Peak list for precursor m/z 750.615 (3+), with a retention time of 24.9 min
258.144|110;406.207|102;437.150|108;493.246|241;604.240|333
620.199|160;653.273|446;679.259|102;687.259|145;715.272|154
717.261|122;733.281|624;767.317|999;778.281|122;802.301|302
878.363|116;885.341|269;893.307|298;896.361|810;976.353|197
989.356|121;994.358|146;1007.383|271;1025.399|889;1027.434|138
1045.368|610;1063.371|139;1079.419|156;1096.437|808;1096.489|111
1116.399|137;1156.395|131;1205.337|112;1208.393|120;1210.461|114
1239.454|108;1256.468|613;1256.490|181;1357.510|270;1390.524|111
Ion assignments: 258.144 -> y2-17 | 406.207 -> y3 | 493.246 -> y4 | 604.240 -> b5 | 653.273 -> y5 | 679.259 -> y11^2+ | 715.272 -> b6-18 | 733.281 -> b6 | 767.317 -> y6 | 893.307 -> b7 | 896.361 -> y7 | 976.353 -> b8-18 | 994.358 -> b8 | 1007.383 -> y8-18 | 1025.399 -> y8 | 1079.419 -> y9-17 | 1096.437 -> y9 | 1208.393 -> b10-17 | 1239.454 -> y10-17 | 1256.468 -> y10 | 1357.510 -> y11
Assignment: LC[Carbamidomethyl]TNDEC[Carbamidomethyl]TC[Carbamidomethyl]AEENC[Carbamidomethyl]SMQK [0.99]
Matched intensity: 71% | Backbone bonds with an ion: 11 of 17

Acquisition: The protein sample was treated with trypsin for digestion. Recorded on timsTOF Pro.